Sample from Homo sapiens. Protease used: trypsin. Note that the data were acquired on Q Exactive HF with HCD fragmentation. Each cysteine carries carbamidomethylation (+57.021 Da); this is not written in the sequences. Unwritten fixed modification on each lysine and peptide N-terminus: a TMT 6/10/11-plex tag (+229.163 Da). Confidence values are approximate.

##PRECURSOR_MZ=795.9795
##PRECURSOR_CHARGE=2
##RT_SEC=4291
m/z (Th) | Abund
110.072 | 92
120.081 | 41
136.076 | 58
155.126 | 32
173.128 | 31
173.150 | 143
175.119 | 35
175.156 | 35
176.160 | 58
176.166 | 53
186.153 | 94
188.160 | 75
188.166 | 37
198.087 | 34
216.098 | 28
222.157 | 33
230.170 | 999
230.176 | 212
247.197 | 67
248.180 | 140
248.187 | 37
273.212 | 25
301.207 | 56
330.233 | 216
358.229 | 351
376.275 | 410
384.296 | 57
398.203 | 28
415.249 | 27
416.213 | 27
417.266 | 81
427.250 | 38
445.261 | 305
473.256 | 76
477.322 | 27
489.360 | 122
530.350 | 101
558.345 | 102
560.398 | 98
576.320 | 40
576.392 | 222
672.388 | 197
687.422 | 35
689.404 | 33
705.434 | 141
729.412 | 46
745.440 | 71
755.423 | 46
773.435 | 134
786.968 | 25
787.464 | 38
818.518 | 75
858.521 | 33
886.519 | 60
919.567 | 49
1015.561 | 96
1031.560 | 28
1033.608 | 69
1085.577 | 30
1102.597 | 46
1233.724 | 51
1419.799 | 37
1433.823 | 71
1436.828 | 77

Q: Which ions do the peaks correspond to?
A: {"whole tag": 230.17, "y1": 376.28, "b1": 358.23, "b2": 445.26, "y3": 576.39, "a1": 330.23, "b4": 672.39, "y4": 705.43, "b5": 773.44, "y2": 489.36, "b3": 558.35, "a3": 530.35, "b7": 1015.56, "a2": 417.27, "y5": 818.52, "a5": 745.44, "y7": 1033.61, "b6": 886.52, "y9": 1233.72, "y6": 919.57, "b5-18": 755.42, "b8": 1102.60, "parent-17^2+": 787.46, "b2-18": 427.25, "y4-18": 687.42, "NT-18 internal": 198.09, "a6": 858.52, "b8-17": 1085.58, "NT internal": 216.10, "SINT internal": 416.21, "parent-18^2+": 786.97}

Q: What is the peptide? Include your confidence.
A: QSINTIESLK (0.99)

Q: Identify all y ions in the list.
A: y1, y2, y3, y4, y5, y6, y7 and y9.

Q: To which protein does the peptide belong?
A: Exocyst complex component 3 (EXOC3, O60645), residues 88 to 97.

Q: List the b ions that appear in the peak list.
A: b1, b2, b3, b4, b5, b6, b7 and b8.

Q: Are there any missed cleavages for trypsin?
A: No.